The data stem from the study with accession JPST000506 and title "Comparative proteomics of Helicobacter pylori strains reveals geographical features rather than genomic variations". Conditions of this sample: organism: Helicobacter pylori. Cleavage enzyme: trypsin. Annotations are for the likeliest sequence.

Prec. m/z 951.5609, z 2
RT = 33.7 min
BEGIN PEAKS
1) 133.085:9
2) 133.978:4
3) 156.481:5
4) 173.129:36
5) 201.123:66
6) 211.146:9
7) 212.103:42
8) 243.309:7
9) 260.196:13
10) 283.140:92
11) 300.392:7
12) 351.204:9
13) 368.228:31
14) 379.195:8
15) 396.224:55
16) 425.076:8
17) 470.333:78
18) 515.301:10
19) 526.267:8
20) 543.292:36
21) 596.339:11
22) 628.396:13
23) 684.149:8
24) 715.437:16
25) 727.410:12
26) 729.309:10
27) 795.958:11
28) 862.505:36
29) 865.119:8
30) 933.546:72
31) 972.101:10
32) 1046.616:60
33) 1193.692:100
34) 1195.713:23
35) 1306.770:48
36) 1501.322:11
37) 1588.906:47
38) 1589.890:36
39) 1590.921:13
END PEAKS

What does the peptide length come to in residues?
The peptide has 18 residues.

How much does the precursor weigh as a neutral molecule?
(m/z − 1.00728) × 2 = 1901.107 Da.

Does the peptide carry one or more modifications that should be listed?
No modification to report.

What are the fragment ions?
| m/z | ion |
|---|---|
| 260.196 | y2 |
| 470.333 | y4 |
| 628.396 | y6 |
| 715.437 | y7 |
| 862.505 | y8 |
| 933.546 | y9 |
| 1046.616 | y10 |
| 1193.692 | y11 |
| 1306.770 | y12 |
| 1588.906 | y15 |
| 201.123 | b2 |
| 596.339 | b6 |
| 515.301 | y10-NH3++ |
| 173.129 | a2 |
| 211.146 | LP internal |
| 212.103 | PN internal |
| 283.140 | PNA internal |
| 396.224 | LPNA internal |
| 543.292 | PNAIF internal |

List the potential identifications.
SLLPNAIFIAFSGTPLLK
Reliability: 99%